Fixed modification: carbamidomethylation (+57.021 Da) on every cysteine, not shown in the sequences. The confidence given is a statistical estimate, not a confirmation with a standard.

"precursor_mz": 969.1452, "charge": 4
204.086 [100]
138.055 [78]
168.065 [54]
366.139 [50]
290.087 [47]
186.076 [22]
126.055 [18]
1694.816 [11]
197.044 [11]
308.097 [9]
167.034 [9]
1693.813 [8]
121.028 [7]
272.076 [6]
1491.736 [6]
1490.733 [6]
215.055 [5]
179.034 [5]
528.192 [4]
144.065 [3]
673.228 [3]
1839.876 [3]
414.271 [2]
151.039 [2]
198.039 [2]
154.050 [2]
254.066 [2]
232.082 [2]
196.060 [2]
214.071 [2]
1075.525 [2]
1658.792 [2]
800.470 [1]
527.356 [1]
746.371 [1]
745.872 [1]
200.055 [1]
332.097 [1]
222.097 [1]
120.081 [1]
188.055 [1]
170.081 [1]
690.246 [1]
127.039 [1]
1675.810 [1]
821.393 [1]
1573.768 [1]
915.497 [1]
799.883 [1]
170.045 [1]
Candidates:
1) N[+2382.8202]STLCDLCIGPLK (0.90)
Chemical formula: C152H253N23O88S2
Calculated mass: 3872.5471 Da
Error: +1.2 ppm
Measured neutral mass: 3872.552 Da
Order taken from the database: N1-L4, L7-C8, G10-K13
Explained peaks: [(138.055, "ox HexNAc fragment"), (144.065, "ox HexNAc fragment"), (168.065, "ox HexNAc-2H2O"), (186.076, "ox HexNAc-H2O"), (204.086, "ox HexNAc"), (290.087, "ox NeuGc-H2O"), (308.097, "ox NeuGc"), (366.139, "ox HexHexNAc"), (414.271, "y4"), (527.356, "y5"), (528.192, "ox Hex2HexNAc"), (745.872, "Y0^2+"), (746.371, "Y0^2+ 13C"), (800.470, "y7"), (915.497, "y8"), (1075.525, "y9"), (1490.733, "Y0"), (1491.736, "Y0 13C"), (1693.813, "Y1"), (1694.816, "Y1 13C"), (1839.876, "Y1+Fuc")]

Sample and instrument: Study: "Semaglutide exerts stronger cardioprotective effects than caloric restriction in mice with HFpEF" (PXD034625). The sample was prepared from Mus musculus. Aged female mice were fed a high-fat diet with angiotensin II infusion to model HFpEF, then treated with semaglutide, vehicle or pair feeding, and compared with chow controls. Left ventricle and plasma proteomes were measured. Experimental condition: material: blood plasma. Digest: trypsin. Fragmentation mode: HCD.